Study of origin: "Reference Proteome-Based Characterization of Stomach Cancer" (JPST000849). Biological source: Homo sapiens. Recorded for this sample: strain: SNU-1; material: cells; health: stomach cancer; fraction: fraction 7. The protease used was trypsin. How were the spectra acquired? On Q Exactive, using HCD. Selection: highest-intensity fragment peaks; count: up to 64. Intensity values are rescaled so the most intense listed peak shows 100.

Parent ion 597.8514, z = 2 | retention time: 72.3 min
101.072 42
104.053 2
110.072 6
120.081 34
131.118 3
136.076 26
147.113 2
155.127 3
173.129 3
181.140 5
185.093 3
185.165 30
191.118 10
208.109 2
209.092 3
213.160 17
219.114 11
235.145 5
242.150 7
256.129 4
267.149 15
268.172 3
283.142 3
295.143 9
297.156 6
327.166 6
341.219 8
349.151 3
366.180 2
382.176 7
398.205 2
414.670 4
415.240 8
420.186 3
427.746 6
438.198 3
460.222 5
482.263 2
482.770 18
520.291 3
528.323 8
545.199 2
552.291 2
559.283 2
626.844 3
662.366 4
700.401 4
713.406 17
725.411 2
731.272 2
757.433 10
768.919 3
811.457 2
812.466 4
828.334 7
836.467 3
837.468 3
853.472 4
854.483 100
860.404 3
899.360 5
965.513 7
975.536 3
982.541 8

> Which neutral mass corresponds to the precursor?
With 1.00728 as the proton mass, (m/z − 1.00728) × 2 = 1193.688 Da.

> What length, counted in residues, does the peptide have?
It contains 11 residues.

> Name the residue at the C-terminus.
Arginine (R)

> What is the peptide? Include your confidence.
1. VLQPGTALFSR[Label:13C(6)] (99%)

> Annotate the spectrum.
181.140 y1 | 268.172 y2 | 415.240 y3 | 528.323 y4 | 700.401 y6 | 757.433 y7 | 854.483 y8 | 427.746 y8++ | 982.541 y9 | 213.160 b2 | 341.219 b3 | 836.467 y8-H2O | 965.513 y9-NH3 | 482.770 y9-H2O++ | 185.165 a2 | 242.150 int LQ | 256.129 int PGT | 283.142 int QPG | 327.166 int PGTA | 101.072 immonium Q | 120.081 immonium F